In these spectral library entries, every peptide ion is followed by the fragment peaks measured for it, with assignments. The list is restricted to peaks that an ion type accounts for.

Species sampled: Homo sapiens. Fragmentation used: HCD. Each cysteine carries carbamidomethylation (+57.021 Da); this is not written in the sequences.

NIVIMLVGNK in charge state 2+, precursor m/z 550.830
129.103; 9 = y1-18,
147.114; 4 = y1,
185.166; 7 = internal IV-28,
200.140; 100 = a2,
213.161; 8 = internal IV,
217.138; 4 = internal IM-28,
228.135; 38 = b2,
245.133; 6 = internal IM,
261.156; 6 = y2,
301.152; 3 = y3-17,
310.177; 3 = b3-17,
318.178; 20 = y3,
327.204; 19 = b3,
344.201; 12 = internal VIM,
358.217; 4 = internal IML,
400.221; 1 = y4-17,
417.247; 16 = y4,
440.288; 2 = b4,
457.285; 7 = internal IVIM,
513.309; 1 = y5-17,
530.332; 12 = y5,
661.373; 22 = y6,
774.456; 38 = y7,
856.498; 1 = y8-17,
873.525; 56 = y8
P(correct): 99%

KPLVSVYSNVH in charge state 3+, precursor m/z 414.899
110.072; 26 = imm H,
136.076; 100 = imm Y,
156.077; 84 = y1,
159.113; 6 = internal VS-28,
187.108; 2 = internal VS,
202.082; 12 = internal SN,
211.144; 18 = b4-17(2+),
223.107; 2 = internal YS-28,
226.155; 11 = b2,
237.134; 4 = y2-18,
251.102; 2 = internal YS,
255.145; 19 = y2,
310.145; 8 = y5(2+),
310.212; 11 = internal PLV,
321.228; 12 = b3-18,
339.238; 10 = b3,
347.135; 6 = internal YSN-18,
365.146; 12 = internal YSN,
369.188; 13 = y3,
397.244; 9 = internal PLVS,
410.311; 2 = a4,
438.212; 2 = y4-18,
438.309; 20 = b4,
439.195; 2 = y4-17,
456.220; 67 = y4,
464.214; 6 = internal VYSN,
497.344; 6 = a5,
507.329; 34 = b5-18,
525.339; 64 = b5,
596.412; 9 = a6,
601.273; 12 = y5-18,
606.397; 12 = b6-18,
619.283; 44 = y5,
624.407; 50 = b6
P(correct): 99%

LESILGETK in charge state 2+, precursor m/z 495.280
129.103; 4 = y1-18,
130.087; 2 = y1-17,
147.113; 3 = y1,
173.129; 5 = internal SI-28,
183.113; 2 = internal SI-18,
199.181; 7 = internal IL-28,
201.124; 3 = internal SI,
215.139; 64 = a2,
225.124; 2 = b2-18,
227.176; 4 = internal IL,
230.150; 3 = y2-18,
243.134; 42 = b2,
248.161; 18 = y2,
288.118; 1 = internal GET,
296.197; 2 = internal SIL-18,
300.155; 2 = internal LGE,
312.156; 8 = b3-18,
314.208; 1 = internal SIL,
330.167; 7 = b3,
359.192; 2 = y3-18,
377.203; 1 = y3,
401.204; 2 = internal LGET,
415.256; 2 = a4,
416.214; 1 = y4-18,
425.240; 5 = b4-18,
434.225; 23 = y4,
443.251; 2 = b4,
486.274; 2 = precursor-18(2+),
529.294; 1 = y5-18,
547.310; 29 = y5,
660.393; 9 = y6,
729.416; 6 = y7-18,
747.426; 100 = y7,
858.459; 7 = y8-18,
876.469; 14 = y8
P(correct): 99%

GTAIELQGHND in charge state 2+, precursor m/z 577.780
110.073; 53 = imm H,
131.084; 12 = a2,
141.068; 35 = b2-18,
157.136; 33 = internal AI-28,
159.079; 15 = b2,
167.096; 4 = internal GH-28,
185.131; 11 = internal AI,
195.091; 18 = internal GH,
212.106; 100 = b3-18,
215.143; 8 = internal IE-28,
230.117; 23 = b3,
243.137; 13 = internal IE,
248.091; 7 = y2,
252.114; 11 = internal HN,
309.136; 6 = internal GHN,
314.176; 8 = internal AIE,
315.208; 16 = a4,
343.203; 6 = b4,
368.125; 6 = y3-17,
385.153; 27 = y3,
425.147; 8 = y4-17,
442.175; 45 = y4,
472.249; 6 = b5,
552.225; 12 = y5-18,
553.211; 21 = y5-17,
570.236; 22 = y5,
666.293; 11 = y6-17,
683.321; 53 = y6,
794.356; 26 = y7-18,
795.347; 19 = y7-17,
812.365; 69 = y7,
925.452; 23 = y8,
996.491; 13 = y9
P(correct): 99%